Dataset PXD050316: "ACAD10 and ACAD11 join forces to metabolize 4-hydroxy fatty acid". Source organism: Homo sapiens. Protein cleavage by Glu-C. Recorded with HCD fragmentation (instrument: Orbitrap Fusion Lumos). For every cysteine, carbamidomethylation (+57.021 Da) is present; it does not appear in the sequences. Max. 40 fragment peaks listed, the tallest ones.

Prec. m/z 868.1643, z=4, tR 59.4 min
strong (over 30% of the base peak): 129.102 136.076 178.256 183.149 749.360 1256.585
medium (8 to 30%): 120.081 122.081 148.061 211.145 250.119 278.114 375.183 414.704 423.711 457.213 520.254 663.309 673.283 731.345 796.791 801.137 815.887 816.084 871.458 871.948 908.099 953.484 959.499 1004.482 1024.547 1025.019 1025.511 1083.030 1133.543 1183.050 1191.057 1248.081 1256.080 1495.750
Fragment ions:
749.360 → b6
183.149 → int(PI-CO)
136.076 → Y immonium
423.711 → b7^2
250.119 → a2
120.081 → F immonium
375.183 → b6^2
663.309 → y5
1495.750 → y12
959.499 → b8
211.145 → int(PI)
278.114 → b2
148.061 → y1
871.458 → y14^2
731.345 → b6-H2O
1004.482 → y8
1025.019 → y17^2
414.704 → b7-H2O^2
520.254 → b4
Call: NYKNTQPIMNTN[Deamidated]GSYFVYSKLNVQKSNWE selected as M+1 [0.75]; NYKNTQPIMN[Deamidated]TNGSYFVYSKLNVQKSNWE selected as M+1 [0.15]; something else [0.10]